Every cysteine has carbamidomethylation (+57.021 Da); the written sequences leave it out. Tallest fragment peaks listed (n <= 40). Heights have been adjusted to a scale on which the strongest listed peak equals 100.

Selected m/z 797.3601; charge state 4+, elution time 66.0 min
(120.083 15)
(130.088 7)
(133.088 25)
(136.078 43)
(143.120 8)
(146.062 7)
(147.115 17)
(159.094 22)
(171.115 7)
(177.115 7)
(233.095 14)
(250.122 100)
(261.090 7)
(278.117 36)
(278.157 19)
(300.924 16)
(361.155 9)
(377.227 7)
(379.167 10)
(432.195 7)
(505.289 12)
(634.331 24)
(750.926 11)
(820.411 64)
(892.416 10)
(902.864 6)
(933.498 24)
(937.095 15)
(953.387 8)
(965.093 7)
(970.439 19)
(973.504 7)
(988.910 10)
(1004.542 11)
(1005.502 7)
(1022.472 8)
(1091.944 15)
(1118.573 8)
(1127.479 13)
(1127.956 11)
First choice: NYTAYDGDDQFLAGPTEATNALWEQVMK + a calcium ion in place of two protons (+37.947 Da) (site open)
Est. probability: 0.40
Other possibilities: something else 0.60
Peaks accounted for: 120.08 is imm(F); 130.09 is y1-NH3; 136.08 is imm(Y); 147.12 is y1; 159.09 is imm(W); 250.12 is a2; 261.09 is b2-NH3; 278.12 is b2; 278.16 is y2; 361.16 is b3-H2O; 377.23 is y3; 379.17 is b3; 432.20 is b4-H2O; 505.29 is y4; 634.33 is y5; 820.41 is y6; 892.42 is y16²⁺; 933.50 is y7; 1004.54 is y8; 1118.57 is y9

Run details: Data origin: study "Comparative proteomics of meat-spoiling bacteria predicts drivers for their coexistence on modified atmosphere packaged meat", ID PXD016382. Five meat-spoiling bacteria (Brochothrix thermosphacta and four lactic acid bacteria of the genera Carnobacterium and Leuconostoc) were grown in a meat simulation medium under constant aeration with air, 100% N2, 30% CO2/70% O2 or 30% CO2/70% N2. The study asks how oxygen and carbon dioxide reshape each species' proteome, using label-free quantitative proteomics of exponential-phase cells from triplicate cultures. Protein digestion was performed with trypsin. Acquired on Q Exactive HF-X with HCD.